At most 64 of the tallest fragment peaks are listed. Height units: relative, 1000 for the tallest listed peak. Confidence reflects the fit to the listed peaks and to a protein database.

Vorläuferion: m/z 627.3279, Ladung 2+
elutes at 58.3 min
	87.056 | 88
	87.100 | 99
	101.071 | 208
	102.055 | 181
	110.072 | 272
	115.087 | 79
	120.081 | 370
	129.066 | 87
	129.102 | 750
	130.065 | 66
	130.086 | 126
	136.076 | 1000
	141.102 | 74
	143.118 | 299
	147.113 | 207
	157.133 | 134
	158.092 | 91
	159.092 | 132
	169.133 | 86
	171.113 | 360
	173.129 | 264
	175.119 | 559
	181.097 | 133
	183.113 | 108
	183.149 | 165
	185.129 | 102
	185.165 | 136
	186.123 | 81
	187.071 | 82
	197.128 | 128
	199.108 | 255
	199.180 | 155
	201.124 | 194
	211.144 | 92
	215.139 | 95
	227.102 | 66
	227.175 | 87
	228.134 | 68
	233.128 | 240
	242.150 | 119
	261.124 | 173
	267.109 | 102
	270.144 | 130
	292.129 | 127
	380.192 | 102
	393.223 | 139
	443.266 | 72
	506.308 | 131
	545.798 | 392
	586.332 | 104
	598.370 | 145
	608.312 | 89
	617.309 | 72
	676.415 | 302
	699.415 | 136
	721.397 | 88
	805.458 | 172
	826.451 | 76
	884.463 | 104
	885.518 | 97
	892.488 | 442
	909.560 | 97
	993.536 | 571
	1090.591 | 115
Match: YPTSEGLLAFR
Reliability: high
Also possible: nothing close
Share of listed intensity explained: 41%; Bonds covered: 8 of 10; Measured neutral mass: 1252.641 Da; Stretches of unproven order: G6-L7, A9-F10
Assigned peaks:
m/z 175.12: y1
m/z 393.22: y3
m/z 506.31: y4
m/z 676.42: y6
m/z 805.46: y7
m/z 892.49: y8
m/z 993.54: y9
m/z 1090.59: y10
m/z 545.80: y10^2
m/z 261.12: b2
m/z 158.09: y1-NH3
m/z 233.13: a2
m/z 102.06: E immonium
m/z 120.08: F immonium
m/z 136.08: Y immonium

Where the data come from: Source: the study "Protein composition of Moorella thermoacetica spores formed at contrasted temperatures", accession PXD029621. Source species: Moorella thermoacetica ATCC 39073. The sample was digested using trypsin. The peptide ions were fragmented by HCD; the mass spectrometer was Exactive Plus.